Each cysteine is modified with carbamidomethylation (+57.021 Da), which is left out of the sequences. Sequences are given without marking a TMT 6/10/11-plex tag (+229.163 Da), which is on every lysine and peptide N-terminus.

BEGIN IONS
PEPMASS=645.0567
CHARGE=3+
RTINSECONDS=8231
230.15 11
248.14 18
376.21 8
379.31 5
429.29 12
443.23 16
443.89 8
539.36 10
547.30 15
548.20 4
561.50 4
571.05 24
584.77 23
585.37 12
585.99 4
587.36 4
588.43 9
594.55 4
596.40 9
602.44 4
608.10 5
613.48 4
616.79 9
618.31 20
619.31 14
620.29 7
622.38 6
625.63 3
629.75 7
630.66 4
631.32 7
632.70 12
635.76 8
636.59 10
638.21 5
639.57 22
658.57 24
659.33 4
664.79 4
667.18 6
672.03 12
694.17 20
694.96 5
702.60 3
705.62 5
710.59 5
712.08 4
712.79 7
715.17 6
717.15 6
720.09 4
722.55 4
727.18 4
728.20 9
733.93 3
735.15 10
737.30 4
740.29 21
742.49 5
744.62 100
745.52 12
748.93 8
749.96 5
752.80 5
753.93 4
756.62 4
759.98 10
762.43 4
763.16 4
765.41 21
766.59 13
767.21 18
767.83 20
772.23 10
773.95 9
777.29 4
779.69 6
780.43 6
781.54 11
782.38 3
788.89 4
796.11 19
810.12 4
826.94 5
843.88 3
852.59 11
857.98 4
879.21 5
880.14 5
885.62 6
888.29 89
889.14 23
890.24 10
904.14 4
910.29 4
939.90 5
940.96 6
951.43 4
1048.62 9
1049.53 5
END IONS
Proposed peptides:
- LGKQPWFAGNK | 99%
Modifications: only the fixed ones; Precursor mass error: -3.7 ppm; Share of listed intensity explained: 22%; Cleavages seen: 8 of 10; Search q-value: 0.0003; Order not shown by the fragments: K3-Q4, G9-N10
Annotated peaks: 658.57 b7^2, 584.77 b6^2, 765.41 y5, 694.17 b8^2, 618.31 y4, 767.83 y9^2, 796.11 y10^2, 443.23 b4^2, 547.30 y3, 766.59 y5 13C, 1048.62 y7, 376.21 y1, 885.62 b4, 1049.53 y7 13C, 548.20 y3 13C, 951.43 y6

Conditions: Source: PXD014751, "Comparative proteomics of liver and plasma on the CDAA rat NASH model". Origin (species): Rattus norvegicus. Sample details: strain: Han Wistar (RjHan:WI); time: 12 weeks on diet; diet: CDAA and CSAA animals mixed in one TMT plex. Proteins were proteolysed with trypsin. Spectra were recorded on Orbitrap Fusion Lumos using CID fragmentation. MS2 resolution: low (0.5 m/z tolerance).